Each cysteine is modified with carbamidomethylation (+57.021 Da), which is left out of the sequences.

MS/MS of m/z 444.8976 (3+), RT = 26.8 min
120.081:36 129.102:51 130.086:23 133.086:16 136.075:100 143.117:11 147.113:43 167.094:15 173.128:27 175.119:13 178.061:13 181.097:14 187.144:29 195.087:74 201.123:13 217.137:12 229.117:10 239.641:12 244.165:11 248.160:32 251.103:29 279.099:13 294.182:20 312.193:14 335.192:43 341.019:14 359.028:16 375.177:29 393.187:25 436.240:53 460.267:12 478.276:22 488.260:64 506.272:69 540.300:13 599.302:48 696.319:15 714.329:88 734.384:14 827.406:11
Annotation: y1 (147.113); y2 (248.160); y3 (335.192); y4 (436.240); y5 (599.302); y6 (714.329); y7 (827.406); b2 (195.087); b4 (393.187); b5 (506.272); b7 (734.384); y1-H2O (129.102); y1-NH3 (130.086); y6-H2O (696.319); b4-H2O (375.177); b5-H2O (488.260); a2 (167.094); a5 (478.276); int. ID-CO (201.123); int. ID (229.117); int. DY-CO (251.103); int. DY (279.099); int. PTL-H2O (294.182); int. PTL (312.193); int. PTLID (540.300); Y immonium (136.075)
Match: GHPTLIDYTSTK
Assignment confidence: 99%
Modified residues: none | Calculated monoisotopic mass: 1331.6721 Da | Error: -0.9 ppm | Bonds covered: 9 of 11 | Measured neutral mass: 1331.671 Da | Order not shown by the fragments: G1-H2, P3-T4

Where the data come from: enzyme=trypsin. Setup: Q Exactive HF, HCD.